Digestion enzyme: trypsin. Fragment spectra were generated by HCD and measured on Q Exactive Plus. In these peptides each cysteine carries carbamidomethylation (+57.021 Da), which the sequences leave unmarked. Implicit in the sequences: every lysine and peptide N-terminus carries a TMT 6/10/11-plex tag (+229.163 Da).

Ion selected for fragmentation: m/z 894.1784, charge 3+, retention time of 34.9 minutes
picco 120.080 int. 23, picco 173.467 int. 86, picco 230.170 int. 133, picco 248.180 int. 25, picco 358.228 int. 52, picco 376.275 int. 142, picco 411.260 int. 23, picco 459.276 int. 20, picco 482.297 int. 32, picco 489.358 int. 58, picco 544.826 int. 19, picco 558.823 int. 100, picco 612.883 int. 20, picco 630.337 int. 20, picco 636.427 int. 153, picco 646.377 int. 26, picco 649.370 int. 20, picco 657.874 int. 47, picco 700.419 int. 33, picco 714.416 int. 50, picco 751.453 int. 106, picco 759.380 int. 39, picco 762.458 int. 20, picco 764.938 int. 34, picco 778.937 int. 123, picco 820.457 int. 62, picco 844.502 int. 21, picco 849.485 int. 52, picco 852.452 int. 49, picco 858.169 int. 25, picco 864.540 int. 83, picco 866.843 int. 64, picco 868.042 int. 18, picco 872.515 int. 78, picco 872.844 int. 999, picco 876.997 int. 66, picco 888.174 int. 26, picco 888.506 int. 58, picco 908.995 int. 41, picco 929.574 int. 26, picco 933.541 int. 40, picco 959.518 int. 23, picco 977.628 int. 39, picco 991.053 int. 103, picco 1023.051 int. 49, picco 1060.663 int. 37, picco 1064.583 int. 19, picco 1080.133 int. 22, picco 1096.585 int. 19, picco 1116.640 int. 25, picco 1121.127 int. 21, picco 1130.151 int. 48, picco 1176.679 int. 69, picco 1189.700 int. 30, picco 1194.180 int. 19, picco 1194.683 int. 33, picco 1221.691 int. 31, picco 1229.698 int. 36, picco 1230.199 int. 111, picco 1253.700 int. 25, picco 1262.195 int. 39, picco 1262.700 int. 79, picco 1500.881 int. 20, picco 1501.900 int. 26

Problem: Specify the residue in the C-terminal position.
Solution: K, lysine.

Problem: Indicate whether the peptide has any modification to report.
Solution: Yes, as follows: oxidation on M11.

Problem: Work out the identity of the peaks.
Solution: 872.844 prec-64^3, 636.427 y3, 376.275 y1, 230.170 whole tag, 778.937 b10^2, 751.453 y4, 558.823 b6^2, 864.540 y5, 489.358 y2, 888.506 prec-17^3, 358.228 b1, 714.416 b9^2, 1023.051 b14^2, 852.452 b11^2, 657.874 b8^2, 908.995 b12^2, 977.628 y6, 759.380 b5, 1060.663 y7-64, 1189.700 y8-64, 888.174 prec-18^3, 1253.700 y8, 1116.640 b6, 120.080 imm F, 630.337 b4, 1500.881 y11-64, 459.276 b2, 1096.585 b15^2

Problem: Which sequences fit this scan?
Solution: QTGNEKPTLEM(ox)LLDFLK
Estimated probability: 0.99
Runners-up: none close

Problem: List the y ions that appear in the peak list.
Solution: y1, y2, y3, y4, y5, y6 and y8.

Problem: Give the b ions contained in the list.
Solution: b1, b2, b4, b5, b6, b8, b9, b10, b11, b12, b14 and b15.

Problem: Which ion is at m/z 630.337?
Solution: That peak, m/z 630.337, is b4: the first 4 residues (QTGN), charge 1+.